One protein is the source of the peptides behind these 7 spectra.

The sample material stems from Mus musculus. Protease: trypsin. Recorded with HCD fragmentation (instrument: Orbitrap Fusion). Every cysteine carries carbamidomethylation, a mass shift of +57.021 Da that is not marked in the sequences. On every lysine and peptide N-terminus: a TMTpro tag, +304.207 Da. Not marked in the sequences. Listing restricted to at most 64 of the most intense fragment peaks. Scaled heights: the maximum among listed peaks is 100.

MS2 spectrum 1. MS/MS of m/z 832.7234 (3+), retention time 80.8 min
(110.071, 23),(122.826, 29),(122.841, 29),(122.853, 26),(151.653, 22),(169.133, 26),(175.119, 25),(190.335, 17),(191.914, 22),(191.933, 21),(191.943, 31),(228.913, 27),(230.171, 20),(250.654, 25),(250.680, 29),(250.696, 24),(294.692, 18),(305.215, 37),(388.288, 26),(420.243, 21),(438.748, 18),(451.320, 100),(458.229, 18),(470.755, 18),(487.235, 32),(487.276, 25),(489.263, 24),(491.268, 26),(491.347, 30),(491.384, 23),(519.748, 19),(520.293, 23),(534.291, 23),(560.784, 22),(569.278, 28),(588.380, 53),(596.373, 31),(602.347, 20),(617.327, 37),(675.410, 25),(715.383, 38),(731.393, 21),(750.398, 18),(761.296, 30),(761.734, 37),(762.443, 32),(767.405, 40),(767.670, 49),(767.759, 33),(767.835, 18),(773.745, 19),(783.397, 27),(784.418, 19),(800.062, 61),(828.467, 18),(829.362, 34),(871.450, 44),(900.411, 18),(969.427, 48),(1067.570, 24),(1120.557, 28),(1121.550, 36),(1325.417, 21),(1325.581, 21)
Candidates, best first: {"DS(+79.97)LEAS(+79.97)PVLEDNSSHK": "99%"}
Annotation:
(110.071, 23) H immonium,(122.826, 29) ?,(122.841, 29) ?,(122.853, 26) ?,(151.653, 22) ?,(169.133, 26) ?,(175.119, 25) ?,(190.335, 17) ?,(191.914, 22) ?,(191.933, 21) ?,(191.943, 31) ?,(228.913, 27) ?,(230.171, 20) ?,(250.654, 25) ?,(250.680, 29) ?,(250.696, 24) ?,(294.692, 18) y_2 2+,(305.215, 37) cleaved tag,(388.288, 26) ?,(420.243, 21) b_1,(438.748, 18) y_5 2+,(451.320, 100) y_1,(458.229, 18) ?,(470.755, 18) ?,(487.235, 32) ?,(487.276, 25) ?,(489.263, 24) b_2-H3PO4,(491.268, 26) ?,(491.347, 30) ?,(491.384, 23) ?,(519.748, 19) ?,(520.293, 23) ?,(534.291, 23) ?,(560.784, 22) y_7 2+,(569.278, 28) ?,(588.380, 53) y_2,(596.373, 31) ?,(602.347, 20) b_3-H3PO4,(617.327, 37) y_8 2+,(675.410, 25) y_3,(715.383, 38) y_10 2+,(731.393, 21) b_4-H3PO4,(750.398, 18) ?,(761.296, 30) ?,(761.734, 37) ?,(762.443, 32) y_4,(767.405, 40) ?,(767.670, 49) ?,(767.759, 33) ?,(767.835, 18) ?,(773.745, 19) ?,(783.397, 27) ?,(784.418, 19) ?,(800.062, 61) prec-H3PO4 3+,(828.467, 18) ?,(829.362, 34) b_4,(871.450, 44) ?,(900.411, 18) b_5,(969.427, 48) b_6-H3PO4,(1067.570, 24) ?,(1120.557, 28) y_7,(1121.550, 36) ?,(1325.417, 21) ?,(1325.581, 21) ?

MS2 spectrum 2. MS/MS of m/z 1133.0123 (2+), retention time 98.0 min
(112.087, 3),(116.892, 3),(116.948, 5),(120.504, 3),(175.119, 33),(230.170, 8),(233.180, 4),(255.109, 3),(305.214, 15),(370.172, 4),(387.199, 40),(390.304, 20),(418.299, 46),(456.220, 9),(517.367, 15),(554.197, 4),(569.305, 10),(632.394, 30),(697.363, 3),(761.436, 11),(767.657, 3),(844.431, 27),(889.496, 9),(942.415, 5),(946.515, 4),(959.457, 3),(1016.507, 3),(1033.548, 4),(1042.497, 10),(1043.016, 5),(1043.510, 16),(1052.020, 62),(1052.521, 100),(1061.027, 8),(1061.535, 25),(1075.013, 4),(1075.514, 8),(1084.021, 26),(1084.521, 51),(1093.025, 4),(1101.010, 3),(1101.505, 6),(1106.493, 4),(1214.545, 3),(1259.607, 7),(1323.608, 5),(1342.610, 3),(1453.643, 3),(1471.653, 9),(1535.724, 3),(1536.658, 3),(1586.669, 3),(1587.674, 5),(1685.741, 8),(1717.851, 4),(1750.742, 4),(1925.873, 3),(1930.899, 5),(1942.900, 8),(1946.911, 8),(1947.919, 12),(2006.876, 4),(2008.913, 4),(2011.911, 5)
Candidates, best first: {"IVDEQGDM(+15.99)DFQIS(+79.97)PDR": "99%"}
Annotation:
(112.087, 3) R-NH3 immonium,(116.892, 3) ?,(116.948, 5) ?,(120.504, 3) ?,(175.119, 33) y_1,(230.170, 8) ?,(233.180, 4) ?,(255.109, 3) ?,(305.214, 15) cleaved tag,(370.172, 4) y_3-NH3,(387.199, 40) y_3,(390.304, 20) a_1,(418.299, 46) b_1,(456.220, 9) y_4-H3PO4,(517.367, 15) b_2,(554.197, 4) y_4,(569.305, 10) y_5-H3PO4,(632.394, 30) b_3,(697.363, 3) y_6-H3PO4,(761.436, 11) b_4,(767.657, 3) ?,(844.431, 27) y_7-H3PO4,(889.496, 9) b_5,(942.415, 5) y_7,(946.515, 4) b_6,(959.457, 3) y_8-H3PO4,(1016.507, 3) ?,(1033.548, 4) a_7,(1042.497, 10) ?,(1043.016, 5) ?,(1043.510, 16) ?,(1052.020, 62) ?,(1052.521, 100) ?,(1061.027, 8) ?,(1061.535, 25) b_7,(1075.013, 4) ?,(1075.514, 8) ?,(1084.021, 26) prec-H3PO4 2+,(1084.521, 51) prec-H3PO4 2+ iso1,(1093.025, 4) ?,(1101.010, 3) prec-CH4SO 2+,(1101.505, 6) prec-CH4SO 2+ iso1,(1106.493, 4) y_9-H3PO4,(1214.545, 3) ?,(1259.607, 7) b_9-CH4SO,(1323.608, 5) b_9,(1342.610, 3) ?,(1453.643, 3) b_10-NH3,(1471.653, 9) ?,(1535.724, 3) ?,(1536.658, 3) ?,(1586.669, 3) ?,(1587.674, 5) ?,(1685.741, 8) ?,(1717.851, 4) ?,(1750.742, 4) ?,(1925.873, 3) ?,(1930.899, 5) ?,(1942.900, 8) ?,(1946.911, 8) ?,(1947.919, 12) ?,(2006.876, 4) ?,(2008.913, 4) ?,(2011.911, 5) ?

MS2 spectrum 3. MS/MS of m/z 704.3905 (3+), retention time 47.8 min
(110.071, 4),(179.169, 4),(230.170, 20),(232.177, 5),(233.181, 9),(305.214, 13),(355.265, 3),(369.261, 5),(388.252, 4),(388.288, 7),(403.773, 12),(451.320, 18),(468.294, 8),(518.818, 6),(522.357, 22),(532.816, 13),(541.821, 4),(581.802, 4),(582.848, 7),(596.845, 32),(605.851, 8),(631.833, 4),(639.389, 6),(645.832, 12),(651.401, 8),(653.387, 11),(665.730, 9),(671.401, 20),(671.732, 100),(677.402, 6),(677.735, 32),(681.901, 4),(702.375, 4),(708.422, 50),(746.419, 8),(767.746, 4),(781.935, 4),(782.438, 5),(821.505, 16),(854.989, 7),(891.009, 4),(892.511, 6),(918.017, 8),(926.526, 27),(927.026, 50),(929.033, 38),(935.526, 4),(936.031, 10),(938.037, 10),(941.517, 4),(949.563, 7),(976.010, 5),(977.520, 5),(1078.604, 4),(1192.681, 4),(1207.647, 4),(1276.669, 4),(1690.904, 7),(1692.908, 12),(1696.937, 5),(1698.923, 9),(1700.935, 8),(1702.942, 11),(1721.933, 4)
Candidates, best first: {"KS(+79.97)EEQIGEAK": "99%"}
Annotation:
(110.071, 4) ?,(179.169, 4) ?,(230.170, 20) ?,(232.177, 5) ?,(233.181, 9) ?,(305.214, 13) cleaved tag,(355.265, 3) ?,(369.261, 5) b_1 2+,(388.252, 4) ?,(388.288, 7) ?,(403.773, 12) b_2-H3PO4 2+,(451.320, 18) y_1,(468.294, 8) b_3-H3PO4 2+,(518.818, 6) ?,(522.357, 22) y_2,(532.816, 13) b_4-H3PO4 2+,(541.821, 4) ?,(581.802, 4) b_4 2+,(582.848, 7) ?,(596.845, 32) b_5-H3PO4 2+,(605.851, 8) ?,(631.833, 4) ?,(639.389, 6) ?,(645.832, 12) b_5 2+,(651.401, 8) y_3,(653.387, 11) b_6-H3PO4 2+,(665.730, 9) ?,(671.401, 20) ?,(671.732, 100) prec-H3PO4 3+,(677.402, 6) ?,(677.735, 32) ?,(681.901, 4) b_7-H3PO4 2+,(702.375, 4) b_6 2+,(708.422, 50) y_4,(746.419, 8) b_8-H3PO4 2+,(767.746, 4) ?,(781.935, 4) b_9-H3PO4 2+,(782.438, 5) b_9-H3PO4 2+ iso1,(821.505, 16) y_5,(854.989, 7) ?,(891.009, 4) ?,(892.511, 6) ?,(918.017, 8) ?,(926.526, 27) ?,(927.026, 50) ?,(929.033, 38) ?,(935.526, 4) ?,(936.031, 10) ?,(938.037, 10) ?,(941.517, 4) ?,(949.563, 7) y_6,(976.010, 5) ?,(977.520, 5) ?,(1078.604, 4) y_7,(1192.681, 4) b_5-H3PO4,(1207.647, 4) y_8,(1276.669, 4) y_9-H3PO4,(1690.904, 7) ?,(1692.908, 12) ?,(1696.937, 5) ?,(1698.923, 9) ?,(1700.935, 8) ?,(1702.942, 11) ?,(1721.933, 4) ?

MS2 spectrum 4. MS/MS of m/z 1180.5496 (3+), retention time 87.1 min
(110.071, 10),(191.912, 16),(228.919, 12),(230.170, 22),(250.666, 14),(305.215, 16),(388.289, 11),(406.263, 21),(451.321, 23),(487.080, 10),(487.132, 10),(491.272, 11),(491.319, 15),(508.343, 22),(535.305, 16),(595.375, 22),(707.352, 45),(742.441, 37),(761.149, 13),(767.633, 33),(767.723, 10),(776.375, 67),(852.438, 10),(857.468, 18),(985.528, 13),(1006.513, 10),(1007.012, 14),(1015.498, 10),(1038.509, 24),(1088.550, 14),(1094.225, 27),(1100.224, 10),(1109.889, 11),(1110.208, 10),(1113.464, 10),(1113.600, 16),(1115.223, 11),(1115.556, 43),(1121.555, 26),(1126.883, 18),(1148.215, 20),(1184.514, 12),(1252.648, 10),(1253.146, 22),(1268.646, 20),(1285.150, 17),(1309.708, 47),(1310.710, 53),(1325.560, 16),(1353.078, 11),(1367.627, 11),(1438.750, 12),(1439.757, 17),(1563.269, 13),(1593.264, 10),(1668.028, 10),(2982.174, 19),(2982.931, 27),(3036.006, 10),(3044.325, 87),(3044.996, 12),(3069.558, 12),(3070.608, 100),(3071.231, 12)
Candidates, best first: {"TEGDS(+79.97)PAAALS(+79.97)PQM(+15.99)HQEPVQQDFSGK": "99%"}
Annotation:
(110.071, 10) H immonium,(191.912, 16) ?,(228.919, 12) ?,(230.170, 22) ?,(250.666, 14) ?,(305.215, 16) cleaved tag,(388.289, 11) ?,(406.263, 21) b_1,(451.321, 23) y_1,(487.080, 10) ?,(487.132, 10) ?,(491.272, 11) ?,(491.319, 15) y_2-NH3,(508.343, 22) y_2,(535.305, 16) b_2,(595.375, 22) y_3,(707.352, 45) b_4,(742.441, 37) y_4,(761.149, 13) ?,(767.633, 33) ?,(767.723, 10) ?,(776.375, 67) b_5-H3PO4,(852.438, 10) y_12 2+,(857.468, 18) y_5,(985.528, 13) y_6,(1006.513, 10) y_15-CH4SO 2+,(1007.012, 14) y_15-CH4SO 2+ iso1,(1015.498, 10) b_8-H3PO4,(1038.509, 24) y_15 2+,(1088.550, 14) ?,(1094.225, 27) ?,(1100.224, 10) ?,(1109.889, 11) ?,(1110.208, 10) ?,(1113.464, 10) ?,(1113.600, 16) ?,(1115.223, 11) ?,(1115.556, 43) ?,(1121.555, 26) ?,(1126.883, 18) ?,(1148.215, 20) ?,(1184.514, 12) b_9,(1252.648, 10) ?,(1253.146, 22) ?,(1268.646, 20) ?,(1285.150, 17) ?,(1309.708, 47) y_9,(1310.710, 53) y_9 iso1,(1325.560, 16) ?,(1353.078, 11) ?,(1367.627, 11) ?,(1438.750, 12) y_10,(1439.757, 17) y_10 iso1,(1563.269, 13) ?,(1593.264, 10) ?,(1668.028, 10) ?,(2982.174, 19) ?,(2982.931, 27) ?,(3036.006, 10) ?,(3044.325, 87) ?,(3044.996, 12) ?,(3069.558, 12) ?,(3070.608, 100) ?,(3071.231, 12) ?

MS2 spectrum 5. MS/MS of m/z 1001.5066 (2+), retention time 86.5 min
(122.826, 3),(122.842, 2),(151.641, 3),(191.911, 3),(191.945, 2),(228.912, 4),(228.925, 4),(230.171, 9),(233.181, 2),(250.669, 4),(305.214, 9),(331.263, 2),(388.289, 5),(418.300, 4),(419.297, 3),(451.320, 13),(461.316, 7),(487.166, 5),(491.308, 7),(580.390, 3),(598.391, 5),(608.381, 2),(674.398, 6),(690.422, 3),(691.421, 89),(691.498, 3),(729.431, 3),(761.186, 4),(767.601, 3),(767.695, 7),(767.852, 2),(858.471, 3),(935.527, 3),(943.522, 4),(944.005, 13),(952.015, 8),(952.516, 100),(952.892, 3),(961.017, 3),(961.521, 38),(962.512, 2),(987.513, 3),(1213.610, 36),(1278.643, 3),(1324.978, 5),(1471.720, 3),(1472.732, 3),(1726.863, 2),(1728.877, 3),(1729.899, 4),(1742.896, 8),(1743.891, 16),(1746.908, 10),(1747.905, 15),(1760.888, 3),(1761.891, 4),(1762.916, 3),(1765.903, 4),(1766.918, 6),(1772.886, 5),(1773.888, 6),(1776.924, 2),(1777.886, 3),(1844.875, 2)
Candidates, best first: {"RFT(+79.97)PEEEMFK": "99%"}
Annotation:
(122.826, 3) ?,(122.842, 2) ?,(151.641, 3) ?,(191.911, 3) ?,(191.945, 2) ?,(228.912, 4) ?,(228.925, 4) ?,(230.171, 9) ?,(233.181, 2) ?,(250.669, 4) ?,(305.214, 9) cleaved tag,(331.263, 2) ?,(388.289, 5) ?,(418.300, 4) ?,(419.297, 3) ?,(451.320, 13) y_1,(461.316, 7) b_1,(487.166, 5) ?,(491.308, 7) ?,(580.390, 3) a_2,(598.391, 5) y_2,(608.381, 2) b_2,(674.398, 6) ?,(690.422, 3) ?,(691.421, 89) b_3-H3PO4,(691.498, 3) ?,(729.431, 3) y_3,(761.186, 4) ?,(767.601, 3) ?,(767.695, 7) ?,(767.852, 2) ?,(858.471, 3) y_4,(935.527, 3) ?,(943.522, 4) ?,(944.005, 13) ?,(952.015, 8) ?,(952.516, 100) prec-H3PO4 2+,(952.892, 3) ?,(961.017, 3) ?,(961.521, 38) ?,(962.512, 2) ?,(987.513, 3) y_5,(1213.610, 36) y_7,(1278.643, 3) ?,(1324.978, 5) ?,(1471.720, 3) ?,(1472.732, 3) ?,(1726.863, 2) ?,(1728.877, 3) ?,(1729.899, 4) ?,(1742.896, 8) ?,(1743.891, 16) ?,(1746.908, 10) ?,(1747.905, 15) ?,(1760.888, 3) ?,(1761.891, 4) ?,(1762.916, 3) ?,(1765.903, 4) ?,(1766.918, 6) ?,(1772.886, 5) ?,(1773.888, 6) ?,(1776.924, 2) ?,(1777.886, 3) ?,(1844.875, 2) ?

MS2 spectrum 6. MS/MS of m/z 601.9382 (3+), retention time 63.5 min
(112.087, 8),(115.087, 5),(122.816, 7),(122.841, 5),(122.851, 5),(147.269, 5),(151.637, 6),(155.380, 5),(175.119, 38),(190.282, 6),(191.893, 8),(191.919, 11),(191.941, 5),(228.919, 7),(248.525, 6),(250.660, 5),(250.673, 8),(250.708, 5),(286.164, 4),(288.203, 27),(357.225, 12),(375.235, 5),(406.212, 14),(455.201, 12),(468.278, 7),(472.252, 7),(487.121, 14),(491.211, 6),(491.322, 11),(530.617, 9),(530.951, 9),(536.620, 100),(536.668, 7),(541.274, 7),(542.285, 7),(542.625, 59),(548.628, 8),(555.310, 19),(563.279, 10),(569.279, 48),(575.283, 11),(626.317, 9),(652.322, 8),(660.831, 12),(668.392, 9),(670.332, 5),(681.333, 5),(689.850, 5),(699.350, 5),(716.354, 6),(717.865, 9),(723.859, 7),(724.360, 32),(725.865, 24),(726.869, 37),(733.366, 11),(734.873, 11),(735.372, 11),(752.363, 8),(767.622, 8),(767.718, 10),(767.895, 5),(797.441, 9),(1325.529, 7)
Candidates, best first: {"YSLEGGRS(+79.97)DS(+79.97)LR": "99%"}
Annotation:
(112.087, 8) R-NH3 immonium,(115.087, 5) ?,(122.816, 7) ?,(122.841, 5) ?,(122.851, 5) ?,(147.269, 5) ?,(151.637, 6) ?,(155.380, 5) ?,(175.119, 38) y_1,(190.282, 6) ?,(191.893, 8) ?,(191.919, 11) ?,(191.941, 5) ?,(228.919, 7) ?,(248.525, 6) ?,(250.660, 5) ?,(250.673, 8) ?,(250.708, 5) ?,(286.164, 4) ?,(288.203, 27) y_2,(357.225, 12) y_3-H3PO4,(375.235, 5) ?,(406.212, 14) ?,(455.201, 12) y_3,(468.278, 7) b_1,(472.252, 7) y_4-H3PO4,(487.121, 14) ?,(491.211, 6) ?,(491.322, 11) ?,(530.617, 9) ?,(530.951, 9) ?,(536.620, 100) ?,(536.668, 7) ?,(541.274, 7) ?,(542.285, 7) ?,(542.625, 59) ?,(548.628, 8) ?,(555.310, 19) b_2,(563.279, 10) ?,(569.279, 48) prec-H3PO4 3+,(575.283, 11) ?,(626.317, 9) b_9-H3PO4 2+,(652.322, 8) ?,(660.831, 12) ?,(668.392, 9) b_3,(670.332, 5) ?,(681.333, 5) ?,(689.850, 5) ?,(699.350, 5) ?,(716.354, 6) ?,(717.865, 9) ?,(723.859, 7) ?,(724.360, 32) ?,(725.865, 24) ?,(726.869, 37) ?,(733.366, 11) ?,(734.873, 11) ?,(735.372, 11) ?,(752.363, 8) ?,(767.622, 8) ?,(767.718, 10) ?,(767.895, 5) ?,(797.441, 9) b_4,(1325.529, 7) ?

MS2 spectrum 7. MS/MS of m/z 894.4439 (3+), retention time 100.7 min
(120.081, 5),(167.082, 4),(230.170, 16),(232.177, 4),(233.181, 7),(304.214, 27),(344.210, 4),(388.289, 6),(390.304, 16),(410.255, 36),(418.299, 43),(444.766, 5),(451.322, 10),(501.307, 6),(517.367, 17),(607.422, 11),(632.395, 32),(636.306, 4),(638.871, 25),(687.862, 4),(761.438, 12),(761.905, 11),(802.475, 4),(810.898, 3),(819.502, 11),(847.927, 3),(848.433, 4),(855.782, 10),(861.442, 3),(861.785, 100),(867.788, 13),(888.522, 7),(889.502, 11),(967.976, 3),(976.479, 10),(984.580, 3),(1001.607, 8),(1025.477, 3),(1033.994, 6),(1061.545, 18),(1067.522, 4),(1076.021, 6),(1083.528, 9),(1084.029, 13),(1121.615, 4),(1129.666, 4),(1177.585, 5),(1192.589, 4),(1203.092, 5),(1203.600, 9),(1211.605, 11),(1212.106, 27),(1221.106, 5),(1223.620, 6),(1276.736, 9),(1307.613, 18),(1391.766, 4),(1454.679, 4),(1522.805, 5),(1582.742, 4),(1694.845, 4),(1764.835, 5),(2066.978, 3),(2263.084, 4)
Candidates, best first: {"IVDEQGDMDFQIS(+79.97)PDRK": "99%"}
Annotation:
(120.081, 5) F immonium,(167.082, 4) ?,(230.170, 16) ?,(232.177, 4) ?,(233.181, 7) ?,(304.214, 27) y_2 2+,(344.210, 4) ?,(388.289, 6) ?,(390.304, 16) a_1,(410.255, 36) y_4 2+,(418.299, 43) b_1,(444.766, 5) y_5-H3PO4 2+,(451.322, 10) y_1,(501.307, 6) y_6-H3PO4 2+,(517.367, 17) b_2,(607.422, 11) y_2,(632.395, 32) b_3,(636.306, 4) ?,(638.871, 25) y_8-H3PO4 2+,(687.862, 4) y_8 2+,(761.438, 12) b_4,(761.905, 11) y_10-H3PO4 2+,(802.475, 4) y_4-NH3,(810.898, 3) y_10 2+,(819.502, 11) y_4,(847.927, 3) y_12-H3PO4 2+,(848.433, 4) y_12-H3PO4 2+ iso1,(855.782, 10) ?,(861.442, 3) ?,(861.785, 100) prec-H3PO4 3+,(867.788, 13) ?,(888.522, 7) y_5-H3PO4,(889.502, 11) b_5,(967.976, 3) ?,(976.479, 10) y_14-H3PO4 2+,(984.580, 3) ?,(1001.607, 8) y_6-H3PO4,(1025.477, 3) y_14 2+,(1033.994, 6) y_15-H3PO4 2+,(1061.545, 18) b_7,(1067.522, 4) ?,(1076.021, 6) ?,(1083.528, 9) y_16-H3PO4 2+,(1084.029, 13) y_16-H3PO4 2+ iso1,(1121.615, 4) ?,(1129.666, 4) y_7-H3PO4,(1177.585, 5) ?,(1192.589, 4) b_8,(1203.092, 5) ?,(1203.600, 9) ?,(1211.605, 11) ?,(1212.106, 27) ?,(1221.106, 5) ?,(1223.620, 6) ?,(1276.736, 9) y_8-H3PO4,(1307.613, 18) b_9,(1391.766, 4) y_9-H3PO4,(1454.679, 4) b_10,(1522.805, 5) y_10-H3PO4,(1582.742, 4) b_11,(1694.845, 4) y_12-H3PO4,(1764.835, 5) b_13-H3PO4,(2066.978, 3) y_15-H3PO4,(2263.084, 4) ?

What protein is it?
Ankyrin-2 (Ank2, Q8C8R3).